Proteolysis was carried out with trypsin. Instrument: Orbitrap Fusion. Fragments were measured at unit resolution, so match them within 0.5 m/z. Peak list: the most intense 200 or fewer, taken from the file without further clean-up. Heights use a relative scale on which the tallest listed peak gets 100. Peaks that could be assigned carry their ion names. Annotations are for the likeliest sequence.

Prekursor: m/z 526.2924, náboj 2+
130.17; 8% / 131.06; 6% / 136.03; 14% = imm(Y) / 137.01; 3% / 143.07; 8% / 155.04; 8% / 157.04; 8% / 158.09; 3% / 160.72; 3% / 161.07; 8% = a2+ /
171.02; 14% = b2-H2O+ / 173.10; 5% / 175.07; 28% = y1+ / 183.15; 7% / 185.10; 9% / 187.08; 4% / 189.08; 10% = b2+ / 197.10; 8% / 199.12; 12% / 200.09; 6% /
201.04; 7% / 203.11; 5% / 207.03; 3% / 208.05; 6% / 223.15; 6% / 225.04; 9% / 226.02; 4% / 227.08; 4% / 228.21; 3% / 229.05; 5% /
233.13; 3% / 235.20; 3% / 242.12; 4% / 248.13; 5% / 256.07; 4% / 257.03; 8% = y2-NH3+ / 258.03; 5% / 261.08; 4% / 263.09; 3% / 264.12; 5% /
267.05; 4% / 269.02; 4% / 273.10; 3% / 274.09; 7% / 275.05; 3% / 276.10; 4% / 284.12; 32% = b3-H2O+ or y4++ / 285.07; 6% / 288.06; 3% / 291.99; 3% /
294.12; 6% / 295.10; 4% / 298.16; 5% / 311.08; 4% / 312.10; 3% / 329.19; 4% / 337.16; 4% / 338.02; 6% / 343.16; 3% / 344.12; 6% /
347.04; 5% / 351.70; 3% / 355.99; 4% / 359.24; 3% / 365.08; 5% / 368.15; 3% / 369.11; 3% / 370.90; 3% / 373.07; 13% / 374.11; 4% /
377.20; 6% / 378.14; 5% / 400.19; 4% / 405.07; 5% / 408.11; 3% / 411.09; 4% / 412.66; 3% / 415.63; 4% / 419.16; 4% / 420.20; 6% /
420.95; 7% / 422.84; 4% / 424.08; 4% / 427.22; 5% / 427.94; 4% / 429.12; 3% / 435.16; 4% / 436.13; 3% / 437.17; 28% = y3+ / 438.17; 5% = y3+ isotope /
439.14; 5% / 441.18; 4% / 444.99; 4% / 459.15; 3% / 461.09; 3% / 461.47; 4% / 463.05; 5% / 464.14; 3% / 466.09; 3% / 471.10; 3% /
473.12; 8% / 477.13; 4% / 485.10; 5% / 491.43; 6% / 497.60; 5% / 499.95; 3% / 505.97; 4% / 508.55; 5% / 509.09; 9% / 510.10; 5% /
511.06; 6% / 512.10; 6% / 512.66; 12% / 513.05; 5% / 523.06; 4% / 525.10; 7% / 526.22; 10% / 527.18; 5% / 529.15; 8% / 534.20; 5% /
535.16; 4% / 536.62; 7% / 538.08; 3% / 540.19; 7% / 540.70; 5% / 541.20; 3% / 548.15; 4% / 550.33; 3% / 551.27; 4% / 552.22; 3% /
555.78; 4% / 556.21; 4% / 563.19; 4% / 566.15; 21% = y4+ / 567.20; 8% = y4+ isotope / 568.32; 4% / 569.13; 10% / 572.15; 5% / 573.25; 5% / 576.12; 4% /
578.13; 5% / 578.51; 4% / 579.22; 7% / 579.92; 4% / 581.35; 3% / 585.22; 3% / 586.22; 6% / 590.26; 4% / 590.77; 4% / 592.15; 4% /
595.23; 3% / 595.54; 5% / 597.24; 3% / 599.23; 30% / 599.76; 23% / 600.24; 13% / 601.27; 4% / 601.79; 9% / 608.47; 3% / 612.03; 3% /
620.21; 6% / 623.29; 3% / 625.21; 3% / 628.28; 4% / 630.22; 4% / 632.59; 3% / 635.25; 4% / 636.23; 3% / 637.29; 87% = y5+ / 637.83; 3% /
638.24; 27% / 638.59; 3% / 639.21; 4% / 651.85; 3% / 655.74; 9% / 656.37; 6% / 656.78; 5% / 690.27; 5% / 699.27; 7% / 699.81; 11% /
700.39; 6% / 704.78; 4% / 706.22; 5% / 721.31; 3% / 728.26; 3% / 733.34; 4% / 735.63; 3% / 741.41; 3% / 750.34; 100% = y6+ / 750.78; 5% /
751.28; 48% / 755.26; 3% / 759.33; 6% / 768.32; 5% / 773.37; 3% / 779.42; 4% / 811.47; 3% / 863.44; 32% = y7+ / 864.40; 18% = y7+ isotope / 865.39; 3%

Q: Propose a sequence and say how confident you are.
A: STIIAEYVR - almost certain

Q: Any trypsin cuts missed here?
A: None present.

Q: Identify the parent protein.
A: Nephrocystin 3-like N-terminal domain-containing protein (Tery_3205, Q10ZJ9), residues 277 to 285.